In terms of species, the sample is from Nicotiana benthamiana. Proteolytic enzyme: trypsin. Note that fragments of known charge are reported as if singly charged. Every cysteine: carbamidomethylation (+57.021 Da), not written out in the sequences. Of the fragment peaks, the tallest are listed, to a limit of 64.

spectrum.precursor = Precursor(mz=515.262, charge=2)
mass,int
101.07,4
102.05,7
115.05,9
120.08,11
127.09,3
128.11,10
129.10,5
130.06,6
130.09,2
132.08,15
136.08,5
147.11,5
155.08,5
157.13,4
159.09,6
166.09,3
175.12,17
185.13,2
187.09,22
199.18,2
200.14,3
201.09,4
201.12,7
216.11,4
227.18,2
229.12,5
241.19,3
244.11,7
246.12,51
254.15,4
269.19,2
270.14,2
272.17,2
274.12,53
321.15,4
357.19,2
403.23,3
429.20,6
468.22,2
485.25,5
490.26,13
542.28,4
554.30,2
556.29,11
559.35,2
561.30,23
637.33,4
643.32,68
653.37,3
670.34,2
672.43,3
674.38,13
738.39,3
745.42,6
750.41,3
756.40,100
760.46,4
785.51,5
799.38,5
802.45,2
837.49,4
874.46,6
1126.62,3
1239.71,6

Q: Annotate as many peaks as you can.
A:
ion	m/z
y1 +R	175.12
y3 +FY	485.25
y4 +A	556.29
y5 +S	643.32
y6 +L	756.40
b2 +SW	274.12
y2-NH3	321.15
y3-NH3	468.22
y6-H2O	738.39
a2	246.12
internal LS	201.12
imm. F	120.08
imm. Y	136.08
imm. W	159.09

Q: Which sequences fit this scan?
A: SWLSAFYR
Probability correct: 99%
Other candidates: none close

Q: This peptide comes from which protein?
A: Uncharacterized protein LOC104219632 (LOC104219632, A0A1U7VUK2, Nicotiana sylvestris), residues 349 to 356; it is shared, with other genes numbering 2.